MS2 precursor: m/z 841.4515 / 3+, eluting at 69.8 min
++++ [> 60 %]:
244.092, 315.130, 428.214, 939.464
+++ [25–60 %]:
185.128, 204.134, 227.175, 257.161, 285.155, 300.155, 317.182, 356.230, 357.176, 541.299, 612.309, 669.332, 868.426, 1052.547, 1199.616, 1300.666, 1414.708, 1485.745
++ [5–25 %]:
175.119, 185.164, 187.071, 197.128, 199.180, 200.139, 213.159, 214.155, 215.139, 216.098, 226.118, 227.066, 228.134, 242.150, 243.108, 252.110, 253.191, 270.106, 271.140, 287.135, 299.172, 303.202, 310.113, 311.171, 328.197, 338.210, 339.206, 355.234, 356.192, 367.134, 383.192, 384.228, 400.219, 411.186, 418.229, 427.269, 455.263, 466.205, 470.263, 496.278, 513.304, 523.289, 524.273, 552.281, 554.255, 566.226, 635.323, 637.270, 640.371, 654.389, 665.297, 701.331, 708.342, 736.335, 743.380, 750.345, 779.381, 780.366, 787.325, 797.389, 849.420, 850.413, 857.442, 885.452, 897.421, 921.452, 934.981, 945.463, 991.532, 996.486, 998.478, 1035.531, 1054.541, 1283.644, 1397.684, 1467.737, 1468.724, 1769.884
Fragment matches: {"b2": 185.128, "internal-IV-28": 185.164, "internal-AD": 187.071, "internal-LI-28": 199.180, "y2": 204.134, "internal-IV": 213.159, "internal-QL-28": 214.155, "internal-NT": 216.098, "internal-LI": 227.175, "internal-GGI": 228.134, "internal-QL": 242.150, "internal-DQ": 244.092, "internal-GH[+57.0215]": 252.110, "internal-AAQ": 271.140, "internal-GGGI": 285.155, "internal-ANT": 287.135, "internal-IAN": 299.172, "b3": 300.155, "y3": 303.202, "internal-H[+57.0215]D": 310.113, "internal-ADQ": 315.130, "internal-QLI": 355.234, "internal-GIAN": 356.192, "internal-DQL": 357.176, "internal-GH[+57.0215]D": 367.134, "y4-18": 400.219, "b4-17": 411.186, "y4": 418.229, "b4": 428.214, "internal-GH[+57.0215]DV": 466.205, "internal-DQLI": 470.263, "a5": 513.304, "b5-18": 523.289, "b5-17": 524.273, "b5": 541.299, "y5": 612.309, "y6": 669.332, "y14(2+)": 743.380, "y7-18": 779.381, "y7-17": 780.366, "y7": 797.389, "y8-18": 850.413, "y8": 868.426, "y18(2+)": 885.452, "y9-18": 921.452, "y19(2+)": 934.981, "y9": 939.464, "y20(2+)": 991.532, "y10": 1052.547, "y11": 1199.616, "y12-17": 1283.644, "y12": 1300.666, "y13-17": 1397.684, "y13": 1414.708, "y14-18": 1467.737, "y14-17": 1468.724, "y14": 1485.745, "y18": 1769.884}
Plausible peptides: {"IADQLIVGGGIANTFIAAQGH[+57.0215]DVGK": "90%"}
Mods: carbamidomethylation on H21
Precursor mass error: +1.5 ppm
Observed mass: 2521.333 Da
Order not fixed by the main ion series: I1-A2, G8-I11, G24-K25

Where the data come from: The analysed material came from Escherichia coli. Digestion was done with trypsin. Spectra were recorded on Q Exactive using HCD fragmentation.